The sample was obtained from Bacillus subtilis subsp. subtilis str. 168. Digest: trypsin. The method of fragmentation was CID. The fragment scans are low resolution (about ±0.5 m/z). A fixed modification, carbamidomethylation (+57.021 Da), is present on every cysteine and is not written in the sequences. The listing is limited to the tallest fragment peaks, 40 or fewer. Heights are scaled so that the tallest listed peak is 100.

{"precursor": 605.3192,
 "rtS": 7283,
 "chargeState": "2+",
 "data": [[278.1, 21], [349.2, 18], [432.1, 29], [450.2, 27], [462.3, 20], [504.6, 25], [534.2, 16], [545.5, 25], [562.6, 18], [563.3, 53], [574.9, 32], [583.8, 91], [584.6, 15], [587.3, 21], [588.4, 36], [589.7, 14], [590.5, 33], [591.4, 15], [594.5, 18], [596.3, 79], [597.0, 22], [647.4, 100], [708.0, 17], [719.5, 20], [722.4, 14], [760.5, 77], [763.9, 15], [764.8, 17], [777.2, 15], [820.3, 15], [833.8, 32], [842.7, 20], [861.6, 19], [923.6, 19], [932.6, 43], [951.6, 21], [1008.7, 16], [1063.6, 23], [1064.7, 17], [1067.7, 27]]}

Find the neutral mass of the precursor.
Multiplying (m/z − 1.00728) by 2 gives a neutral mass of 1208.624 Da.

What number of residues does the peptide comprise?
Its length is 11 residues.

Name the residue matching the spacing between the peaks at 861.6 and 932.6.
The peaks are 71.0 apart, matching alanine (A) with residue mass 71.0.

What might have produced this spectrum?
(carb)-VGSYIGQLAMK
ID confidence: very likely

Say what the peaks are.
y2 278.1; y3 349.2; y4 462.3; y5 590.5; y6 647.4; y7 760.5; y8 923.6; y10 1067.7; b4 450.2; b5 563.3; b8 861.6; b9 932.6; b10 1063.6; b4-18 432.1; precursor-18^2 596.3; y5+i 591.4; b10+i 1064.7

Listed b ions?
b4, b5, b8, b9 and b10.